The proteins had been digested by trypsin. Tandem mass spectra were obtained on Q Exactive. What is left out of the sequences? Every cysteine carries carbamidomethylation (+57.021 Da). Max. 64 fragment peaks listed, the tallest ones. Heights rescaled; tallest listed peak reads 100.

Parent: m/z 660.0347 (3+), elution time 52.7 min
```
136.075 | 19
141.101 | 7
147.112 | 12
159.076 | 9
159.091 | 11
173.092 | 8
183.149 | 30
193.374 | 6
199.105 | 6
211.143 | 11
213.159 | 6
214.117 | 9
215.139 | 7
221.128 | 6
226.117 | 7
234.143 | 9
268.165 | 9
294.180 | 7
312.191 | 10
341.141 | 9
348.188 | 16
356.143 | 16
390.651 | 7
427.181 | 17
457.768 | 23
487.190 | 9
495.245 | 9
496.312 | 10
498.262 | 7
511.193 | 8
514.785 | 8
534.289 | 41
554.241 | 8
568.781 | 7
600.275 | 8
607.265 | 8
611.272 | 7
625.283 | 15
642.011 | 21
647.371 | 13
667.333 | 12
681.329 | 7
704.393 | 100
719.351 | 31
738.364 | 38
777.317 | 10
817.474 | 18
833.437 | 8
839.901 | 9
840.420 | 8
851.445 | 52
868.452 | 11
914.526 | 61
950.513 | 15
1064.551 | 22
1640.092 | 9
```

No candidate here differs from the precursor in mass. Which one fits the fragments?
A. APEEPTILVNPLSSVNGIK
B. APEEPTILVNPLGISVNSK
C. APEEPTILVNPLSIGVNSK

The answer is APEEPTILVNPLGISVNSK, option B.

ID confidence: secure, 99%
Marked peaks: a2 (141.10); y1 (147.11); int(PL-CO) (183.15); int(PT) (199.11); int(PL) (211.14); int(LV) (213.16); int(VN) (214.12); int(TI) (215.14); y2 (234.14); int(PLG) (268.17); int(PTI-H2O) (294.18); int(PTI) (312.19); y3 (348.19); int(PEE) (356.14); b4 (427.18); y9^2 (457.77); y10^2 (514.79); y5 (534.29); int(PEEPT) (554.24); b6-H2O (607.27); b6 (625.28); y6 (647.37); y7 (704.39); b7 (738.36); y8 (817.47); b8-H2O (833.44); b8 (851.45); y9 (914.53); b9 (950.51); b10 (1064.55)